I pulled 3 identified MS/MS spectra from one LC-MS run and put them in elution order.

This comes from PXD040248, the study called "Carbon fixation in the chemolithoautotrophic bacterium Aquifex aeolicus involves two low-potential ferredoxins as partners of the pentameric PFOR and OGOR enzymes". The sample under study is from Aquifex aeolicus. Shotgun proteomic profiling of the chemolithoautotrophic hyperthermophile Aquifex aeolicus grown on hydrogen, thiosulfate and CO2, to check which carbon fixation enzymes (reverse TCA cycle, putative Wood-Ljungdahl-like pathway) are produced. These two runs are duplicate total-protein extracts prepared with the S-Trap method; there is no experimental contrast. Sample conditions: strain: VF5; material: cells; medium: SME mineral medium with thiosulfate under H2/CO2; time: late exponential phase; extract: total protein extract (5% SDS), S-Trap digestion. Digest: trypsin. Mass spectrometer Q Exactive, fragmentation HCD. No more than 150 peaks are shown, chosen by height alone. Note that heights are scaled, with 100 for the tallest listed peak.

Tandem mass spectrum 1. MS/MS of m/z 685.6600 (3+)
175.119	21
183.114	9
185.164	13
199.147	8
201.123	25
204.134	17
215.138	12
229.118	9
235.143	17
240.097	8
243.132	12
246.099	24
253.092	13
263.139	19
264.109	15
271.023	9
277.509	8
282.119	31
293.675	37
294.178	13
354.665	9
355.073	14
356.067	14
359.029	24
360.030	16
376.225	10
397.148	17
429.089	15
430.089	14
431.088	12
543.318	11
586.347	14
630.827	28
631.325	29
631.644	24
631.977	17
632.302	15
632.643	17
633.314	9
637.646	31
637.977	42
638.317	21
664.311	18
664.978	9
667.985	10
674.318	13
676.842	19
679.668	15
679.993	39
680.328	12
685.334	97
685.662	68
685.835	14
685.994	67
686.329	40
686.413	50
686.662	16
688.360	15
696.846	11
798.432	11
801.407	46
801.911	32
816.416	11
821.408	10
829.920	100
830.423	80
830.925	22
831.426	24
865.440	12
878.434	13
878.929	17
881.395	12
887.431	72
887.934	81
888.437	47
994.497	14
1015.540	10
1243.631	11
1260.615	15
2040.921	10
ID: GSHN(+0.98)GPLMPVSFEDARPSR
ID confidence: good
Monoisotopic mass: 2053.9640 Da
Neutral mass: 2053.958 Da
Order not fixed by the main ion series: G1-S2, P6-L7, P9-D14, A15-S18
Matched peaks:
y(1): 175.119
int. HN(+0.98): 253.092
b(3)-H2O: 264.109
b(3): 282.119
y(5)++: 293.675
y(5)++ isotope: 294.178
b(4): 397.148
y(5): 586.347
y(11)++: 630.827
y(11)++ isotope: 631.325
y(17)+++: 637.646
y(17)+++ isotope: 637.977
y(17)+++ 2nd isotope: 638.317
b(7): 664.311
prec-H2O+++: 679.668
prec-NH3+++: 679.993
prec-NH3+++ isotope: 680.328
prec+++: 685.662
prec+++ isotope: 685.994
prec+++ 2nd isotope: 686.329
prec+++ 3rd isotope: 686.662
y(14)++: 801.407
y(14)++ isotope: 801.911
y(15)-NH3++: 821.408
y(15)++: 829.920
y(15)++ isotope: 830.423
y(15)++ 2nd isotope: 830.925
y(15)++ 3rd isotope: 831.426
y(16)-H2O++: 878.434
y(16)-NH3++: 878.929
y(16)++: 887.431
y(16)++ isotope: 887.934
y(16)++ 2nd isotope: 888.437

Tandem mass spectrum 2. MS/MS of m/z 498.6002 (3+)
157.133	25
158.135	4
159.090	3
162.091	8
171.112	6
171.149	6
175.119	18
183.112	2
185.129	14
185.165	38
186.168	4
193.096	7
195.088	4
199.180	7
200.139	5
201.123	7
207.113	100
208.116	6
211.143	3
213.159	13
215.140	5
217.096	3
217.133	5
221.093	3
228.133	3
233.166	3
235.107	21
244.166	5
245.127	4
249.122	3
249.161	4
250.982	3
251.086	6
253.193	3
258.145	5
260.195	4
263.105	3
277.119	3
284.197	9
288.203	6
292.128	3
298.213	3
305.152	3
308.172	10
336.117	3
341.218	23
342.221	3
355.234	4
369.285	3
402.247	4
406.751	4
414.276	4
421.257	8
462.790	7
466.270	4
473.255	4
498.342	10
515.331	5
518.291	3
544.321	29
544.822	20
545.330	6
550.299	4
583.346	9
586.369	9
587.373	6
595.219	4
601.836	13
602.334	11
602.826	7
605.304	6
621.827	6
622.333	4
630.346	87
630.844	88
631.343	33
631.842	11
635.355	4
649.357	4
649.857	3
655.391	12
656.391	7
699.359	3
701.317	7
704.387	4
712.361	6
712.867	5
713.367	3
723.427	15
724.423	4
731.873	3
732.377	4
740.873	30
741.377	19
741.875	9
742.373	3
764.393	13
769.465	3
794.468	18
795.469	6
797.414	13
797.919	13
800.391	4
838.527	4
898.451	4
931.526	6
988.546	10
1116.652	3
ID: SFGDYLRPGALAAR
ID confidence: good
Monoisotopic mass: 1492.7787 Da
Neutral mass: 1492.779 Da
Termini: one end was not made by the enzyme
Order not fixed by the main ion series: S1-F2, L6-R7, P8-A13
Matched peaks:
y(1): 175.119
a(2): 207.113
a(2) isotope: 208.116
b(2)-H2O: 217.096
b(2): 235.107
b(3): 292.128
int. GDY: 336.117
y(9)++: 462.790
y(10)++: 544.321
y(10)++ isotope: 544.822
y(11)++: 601.836
y(11)++ isotope: 602.334
y(12)-NH3++: 621.827
y(12)-NH3++ isotope: 622.333
y(12)++: 630.346
y(12)++ isotope: 630.844
y(12)++ 2nd isotope: 631.343
y(12)++ 3rd isotope: 631.842
y(7): 655.391
y(7) isotope: 656.391
y(8)-NH3: 794.468
y(8)-NH3 isotope: 795.469

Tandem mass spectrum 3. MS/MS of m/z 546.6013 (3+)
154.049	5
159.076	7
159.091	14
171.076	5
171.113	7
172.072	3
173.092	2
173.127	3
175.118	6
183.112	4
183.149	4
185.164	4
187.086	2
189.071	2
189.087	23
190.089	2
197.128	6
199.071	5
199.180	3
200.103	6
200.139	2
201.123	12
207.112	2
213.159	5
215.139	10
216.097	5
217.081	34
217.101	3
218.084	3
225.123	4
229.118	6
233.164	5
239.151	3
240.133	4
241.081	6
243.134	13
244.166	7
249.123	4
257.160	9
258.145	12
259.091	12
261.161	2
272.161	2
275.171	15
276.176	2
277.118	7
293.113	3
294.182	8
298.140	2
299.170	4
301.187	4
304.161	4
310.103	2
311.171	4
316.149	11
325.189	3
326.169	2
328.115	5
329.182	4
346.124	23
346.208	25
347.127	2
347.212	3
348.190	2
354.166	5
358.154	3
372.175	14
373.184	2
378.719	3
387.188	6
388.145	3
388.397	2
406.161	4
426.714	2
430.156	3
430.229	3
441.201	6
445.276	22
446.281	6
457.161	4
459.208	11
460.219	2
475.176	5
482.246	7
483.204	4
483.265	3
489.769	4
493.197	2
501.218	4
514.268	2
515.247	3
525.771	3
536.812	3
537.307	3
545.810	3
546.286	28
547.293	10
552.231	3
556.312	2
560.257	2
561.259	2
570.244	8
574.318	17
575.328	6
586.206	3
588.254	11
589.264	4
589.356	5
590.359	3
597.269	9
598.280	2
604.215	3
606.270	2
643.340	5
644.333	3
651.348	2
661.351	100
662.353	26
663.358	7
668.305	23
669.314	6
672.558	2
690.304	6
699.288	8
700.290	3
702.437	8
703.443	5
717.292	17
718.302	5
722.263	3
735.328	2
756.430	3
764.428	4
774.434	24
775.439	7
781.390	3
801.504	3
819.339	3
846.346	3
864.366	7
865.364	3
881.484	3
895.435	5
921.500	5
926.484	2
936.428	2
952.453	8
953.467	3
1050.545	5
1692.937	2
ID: SEELEEFLSEVAQK
ID confidence: firm
Monoisotopic mass: 1636.7832 Da
Neutral mass: 1636.782 Da
Termini: one end was not made by the enzyme
Order not fixed by the main ion series: S1-E2, Q13-K14
Matched peaks:
int. VA: 171.113
int. LS-CO: 173.127
int. LS-H2O: 183.112
a(2): 189.087
a(2) isotope: 190.089
b(2)-H2O: 199.071
int. AQ: 200.103
int. LS: 201.123
int. EL-CO: 215.139
b(2): 217.081
b(2) isotope: 218.084
int. EL-H2O: 225.123
int. EV: 229.118
int. FL-CO: 233.164
int. EE-H2O: 241.081
int. EL: 243.134
int. EF-CO: 249.123
y(2)-H2O: 257.160
y(2)-NH3: 258.145
int. EE: 259.091
int. FL: 261.161
y(2): 275.171
y(2) isotope: 276.176
int. EF: 277.118
int. SEV-H2O: 298.140
int. VAQ: 299.170
int. SEV: 316.149
b(3)-H2O: 328.115
y(3)-NH3: 329.182
b(3): 346.124
y(3): 346.208
b(3) isotope: 347.127
y(3) isotope: 347.212
int. FLS: 348.190
int. EEL-H2O: 354.166
int. EEL: 372.175
y(7)-H2O++: 378.719
int. SEVA: 387.188
int. EEF: 406.161
b(4)-H2O: 441.201
y(4): 445.276
y(4) isotope: 446.281
b(4): 459.208
int. EELE: 501.218
y(9)++: 525.771
y(5)-H2O: 556.312
a(5): 560.257
b(5)-H2O: 570.244
y(5): 574.318
b(5): 588.254
y(6)-H2O: 643.340
y(6): 661.351
y(6) isotope: 662.353
y(6) 2nd isotope: 663.358
b(6)-H2O: 699.288
b(6)-H2O isotope: 700.290
b(6): 717.292
b(6) isotope: 718.302
y(7)-H2O: 756.430
y(7): 774.434
y(7) isotope: 775.439
b(7)-H2O: 846.346
b(7): 864.366
b(7) isotope: 865.364
y(8): 921.500
y(9): 1050.545